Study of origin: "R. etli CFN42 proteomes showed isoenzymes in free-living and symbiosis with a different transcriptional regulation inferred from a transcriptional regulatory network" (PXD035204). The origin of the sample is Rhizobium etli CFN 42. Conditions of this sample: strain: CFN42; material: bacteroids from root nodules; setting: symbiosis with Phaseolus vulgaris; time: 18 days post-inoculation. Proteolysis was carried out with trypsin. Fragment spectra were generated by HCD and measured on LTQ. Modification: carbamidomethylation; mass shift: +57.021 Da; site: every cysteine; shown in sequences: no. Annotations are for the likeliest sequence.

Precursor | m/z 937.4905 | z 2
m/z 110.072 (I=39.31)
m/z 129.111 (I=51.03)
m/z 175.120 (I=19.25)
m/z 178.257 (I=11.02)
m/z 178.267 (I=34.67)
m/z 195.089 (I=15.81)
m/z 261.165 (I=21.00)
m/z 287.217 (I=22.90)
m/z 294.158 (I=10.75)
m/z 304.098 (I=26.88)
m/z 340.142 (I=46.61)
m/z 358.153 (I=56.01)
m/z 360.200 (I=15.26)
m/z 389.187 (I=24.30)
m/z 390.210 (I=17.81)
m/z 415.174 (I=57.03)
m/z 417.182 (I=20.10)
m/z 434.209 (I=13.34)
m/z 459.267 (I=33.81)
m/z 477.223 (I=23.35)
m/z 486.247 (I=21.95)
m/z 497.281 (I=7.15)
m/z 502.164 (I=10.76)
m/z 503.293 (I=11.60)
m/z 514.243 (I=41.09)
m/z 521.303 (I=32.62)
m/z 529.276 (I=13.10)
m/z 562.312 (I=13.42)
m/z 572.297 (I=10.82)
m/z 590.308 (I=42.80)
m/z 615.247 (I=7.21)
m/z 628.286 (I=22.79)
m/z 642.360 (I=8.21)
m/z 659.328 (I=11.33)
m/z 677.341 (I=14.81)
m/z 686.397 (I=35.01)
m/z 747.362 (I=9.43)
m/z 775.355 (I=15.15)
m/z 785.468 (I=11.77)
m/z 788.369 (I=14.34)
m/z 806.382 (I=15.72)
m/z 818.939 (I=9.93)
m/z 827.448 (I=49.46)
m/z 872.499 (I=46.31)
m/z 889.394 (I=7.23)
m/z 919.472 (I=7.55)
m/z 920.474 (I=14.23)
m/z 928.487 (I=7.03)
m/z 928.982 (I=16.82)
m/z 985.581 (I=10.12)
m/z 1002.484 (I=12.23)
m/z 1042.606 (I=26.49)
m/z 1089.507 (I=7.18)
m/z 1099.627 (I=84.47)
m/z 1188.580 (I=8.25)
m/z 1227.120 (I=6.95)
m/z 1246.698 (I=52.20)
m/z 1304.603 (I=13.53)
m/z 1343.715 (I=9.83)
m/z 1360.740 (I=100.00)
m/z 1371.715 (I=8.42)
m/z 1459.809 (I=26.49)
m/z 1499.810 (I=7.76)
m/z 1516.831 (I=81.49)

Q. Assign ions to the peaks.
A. {"y14": 1360.740, "y12": 1099.627, "y16": 1516.831, "b4": 415.174, "b3": 358.153, "y13": 1246.698, "y17 2+": 827.448, "b3-H2O": 340.142, "y9": 872.499, "b5": 514.243, "imm H": 110.072, "y7": 686.397, "y4": 459.267, "y11": 1042.606, "y15": 1459.809, "b6": 628.286, "a5": 486.247, "y1": 175.120, "precursor-NH3 2+": 928.982, "HG internal": 195.089, "y3": 360.200, "b7": 775.355, "b10": 1002.484, "y8": 785.468, "HGV internal": 294.158, "y10": 985.581, "y17-NH3 2+": 818.939, "y14-NH3": 1343.715, "a7": 747.362, "b12": 1188.580, "y16-NH3": 1499.810, "b9": 889.394, "b11": 1089.507, "precursor-H2O 2+": 928.487}

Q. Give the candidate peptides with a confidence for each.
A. GYHGVNFGGISVGGIVANR, 0.99

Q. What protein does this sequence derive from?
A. Probable adenosylmethionine--8-amino-7-oxononanoate aminotransferaseprotein (RHE_CH03090, Q2K5N0), residues 146 to 164.